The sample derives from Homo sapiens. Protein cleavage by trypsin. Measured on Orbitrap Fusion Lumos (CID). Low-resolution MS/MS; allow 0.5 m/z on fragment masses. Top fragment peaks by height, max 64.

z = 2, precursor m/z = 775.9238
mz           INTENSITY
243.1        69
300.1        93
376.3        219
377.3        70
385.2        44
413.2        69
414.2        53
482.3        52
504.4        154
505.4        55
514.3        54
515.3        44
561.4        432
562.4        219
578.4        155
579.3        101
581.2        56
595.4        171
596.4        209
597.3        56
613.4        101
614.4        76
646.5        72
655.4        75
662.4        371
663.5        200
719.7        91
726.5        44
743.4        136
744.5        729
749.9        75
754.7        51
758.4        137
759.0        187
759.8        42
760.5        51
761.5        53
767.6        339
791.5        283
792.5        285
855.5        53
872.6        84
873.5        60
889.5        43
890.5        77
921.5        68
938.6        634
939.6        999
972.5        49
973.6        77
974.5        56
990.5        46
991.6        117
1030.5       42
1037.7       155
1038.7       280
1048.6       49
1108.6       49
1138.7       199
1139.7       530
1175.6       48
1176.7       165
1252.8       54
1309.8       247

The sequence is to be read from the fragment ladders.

Taking the precursor at m/z 775.9238 with its charge of 2+, we get a neutral mass of 1549.833 Da.

y series, read from the C-terminus, starting from water plus a proton (19.018):
y1 376.3: +357.3 = K(+229.16)
y2 504.4: +128.1 = Q
y3 561.4: +57.0 = G
y4 662.4: +101.0 = T
y5 791.5: +129.1 = E
y6 938.6: +147.1 = F
y7 1037.7: +99.1 = V
y8 1138.7: +101.0 = T
Step from the last y ion to MH+: 412.1 = an unresolved gap

From a start of one proton (1.007), the b ions read from the N-terminal end:
b2 243.1: +242.1 = a gap that fits E + L/I, or N + Q (order open)
b3 300.1: +57.0 = G
b4 413.2: +113.1 = L/I
b5 514.3: +101.1 = T
b6 613.4: +99.1 = V
b7 760.5: +147.1 = F
b8 889.5: +129.0 = E
b9 990.5: +101.0 = T
b11 1175.6: +185.1 = a gap that fits A + N, or G + Q (order open)
Final b -> MH+ less water: 357.2 = K(+229.16)

These steps get as far as [242.1]GLTVFETGQK[+229.1629], leaving the gaps open. Read L as L or I.

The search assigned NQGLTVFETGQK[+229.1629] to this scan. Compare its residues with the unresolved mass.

242.1 = NQ (calculated 242.102)
The whole peptide comes to 1549.830 Da, against 1549.833 measured.

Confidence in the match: 99%
Annotated peaks: 243.1: b2, 300.1: b3, 376.3: y1, 377.3: y1 isotope, 385.2: a4, 413.2: b4, 504.4: y2, 505.4: y2 isotope, 514.3: b5, 561.4: y3, 595.4: b6-18, 596.4: b6-17, 597.3: b6-17 isotope, 613.4: b6, 662.4: y4, 663.5: y4 isotope, 743.4: b7-17, 760.5: b7, 791.5: y5, 872.6: b8-17, 873.5: b8-17 isotope, 889.5: b8, 921.5: y6-17, 938.6: y6, 972.5: b9-18, 973.6: b9-17, 974.5: b9-17 isotope, 990.5: b9, 1030.5: b10-17, 1037.7: y7, 1138.7: y8, 1175.6: b11